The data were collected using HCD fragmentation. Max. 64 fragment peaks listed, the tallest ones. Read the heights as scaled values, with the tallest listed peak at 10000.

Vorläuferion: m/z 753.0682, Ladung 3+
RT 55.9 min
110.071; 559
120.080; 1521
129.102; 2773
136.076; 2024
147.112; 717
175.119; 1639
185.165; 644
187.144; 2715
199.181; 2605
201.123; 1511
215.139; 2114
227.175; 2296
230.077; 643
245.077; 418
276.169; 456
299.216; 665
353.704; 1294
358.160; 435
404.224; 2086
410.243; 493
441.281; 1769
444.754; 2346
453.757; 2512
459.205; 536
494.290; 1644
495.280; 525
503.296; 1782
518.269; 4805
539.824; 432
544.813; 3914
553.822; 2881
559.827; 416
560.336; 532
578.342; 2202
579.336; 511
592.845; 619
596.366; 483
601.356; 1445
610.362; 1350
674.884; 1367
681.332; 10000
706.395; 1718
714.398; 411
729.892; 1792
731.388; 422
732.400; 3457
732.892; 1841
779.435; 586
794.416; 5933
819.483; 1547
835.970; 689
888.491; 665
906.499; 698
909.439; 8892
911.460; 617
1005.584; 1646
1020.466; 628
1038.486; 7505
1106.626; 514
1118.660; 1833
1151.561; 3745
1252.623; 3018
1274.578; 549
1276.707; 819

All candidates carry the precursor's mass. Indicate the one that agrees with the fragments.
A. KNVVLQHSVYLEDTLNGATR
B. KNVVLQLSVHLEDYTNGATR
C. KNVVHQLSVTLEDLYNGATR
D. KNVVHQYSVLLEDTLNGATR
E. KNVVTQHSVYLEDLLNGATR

C: KNVVHQLSVTLEDLYNGATR.

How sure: 0.99
Fragment ions: y1 (175.119), y2 (276.169), y4 (404.224), y5 (518.269), y6 (681.332), y7 (794.416), y8 (909.439), y9 (1038.486), y10 (1151.561), y11 (1252.623), b4 (441.281), b5 (578.342), b6 (706.395), b6^2 (353.704), b7 (819.483), b7^2 (410.243), b8^2 (453.757), b9 (1005.584), b9^2 (503.296), b10 (1106.626), b10^2 (553.822), b11^2 (610.362), b12^2 (674.884), b13^2 (732.400), y9-18 (1020.466), b5-18 (560.336), b8-18 (888.491), b8-18^2 (444.754), b9-18^2 (494.290), b10-18^2 (544.813), b11-18^2 (601.356), TL-28 internal (187.144), LS internal (201.123), TL internal (215.139), ED internal (245.077), LED internal (358.160), imm. H (110.071), imm. Y (136.076)